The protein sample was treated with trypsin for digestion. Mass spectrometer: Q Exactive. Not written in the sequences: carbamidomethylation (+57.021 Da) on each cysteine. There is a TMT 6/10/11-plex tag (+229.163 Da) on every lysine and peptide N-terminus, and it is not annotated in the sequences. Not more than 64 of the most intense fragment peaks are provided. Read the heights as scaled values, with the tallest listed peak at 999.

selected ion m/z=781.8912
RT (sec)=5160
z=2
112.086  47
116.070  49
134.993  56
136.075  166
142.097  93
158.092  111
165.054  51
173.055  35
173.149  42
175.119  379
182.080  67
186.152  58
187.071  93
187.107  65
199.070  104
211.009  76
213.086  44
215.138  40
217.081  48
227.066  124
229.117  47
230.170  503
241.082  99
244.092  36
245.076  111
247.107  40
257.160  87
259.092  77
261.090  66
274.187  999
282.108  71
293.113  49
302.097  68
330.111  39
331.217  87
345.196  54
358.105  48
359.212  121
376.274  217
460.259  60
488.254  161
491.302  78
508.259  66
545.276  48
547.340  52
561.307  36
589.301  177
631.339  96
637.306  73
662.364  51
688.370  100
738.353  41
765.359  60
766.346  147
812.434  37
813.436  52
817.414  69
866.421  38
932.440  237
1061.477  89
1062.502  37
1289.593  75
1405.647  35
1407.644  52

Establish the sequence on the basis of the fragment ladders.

Precursor m/z 781.8912 at 2+ works out to 1561.768 Da neutral mass.

Start at 19.018 (water plus a proton) and follow the y series from the C-terminus:
y1 175.119: +156.101 = R
y2 274.187: +99.068 = V
y ion 631.339: +357.152 = an open gap
Spacing between the final y ion and MH+: 931.44 = an open gap

Here is the b series, read from the N-terminus and starting from a proton (1.007):
b1 359.212: +358.205 = E with the terminal +229.16
b2 488.254: +129.042 = E
b3 589.301: +101.047 = T
b4 688.370: +99.069 = V
b5 817.414: +129.044 = E
b6 932.440: +115.026 = D
b7 1061.477: +129.037 = E
b9 1289.593: +228.116 = a mass that would fit D + L/I, or E + V
Subtracting water and the last b ion from MH+: 255.17 = a mass that would fit R + V

These steps get as far as EETVEDE{228.116}VR, leaving the gaps open.

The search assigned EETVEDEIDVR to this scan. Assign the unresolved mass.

The gap of 228.116 is ID, calculated 228.111.
The whole peptide comes to 1561.767 Da, against 1561.768 measured.

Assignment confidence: secure
Fragment ions: immonium R-NH3 = 112.09 | y1-NH3 = 158.09 | y1 = 175.12 | ED-CO internal = 217.08 | ED-H2O internal = 227.07 | VE internal = 229.12 | whole tag = 230.17 | ED internal = 245.08 | y2-NH3 = 257.16 | y2 = 274.19 | a1 = 331.22 | b1 = 359.21 | a2 = 460.26 | b2 = 488.25 | a3 = 561.31 | b3 = 589.30 | y5 = 631.34 | b4 = 688.37 | b5 = 817.41 | b6 = 932.44 | b7 = 1061.48 | b9 = 1289.59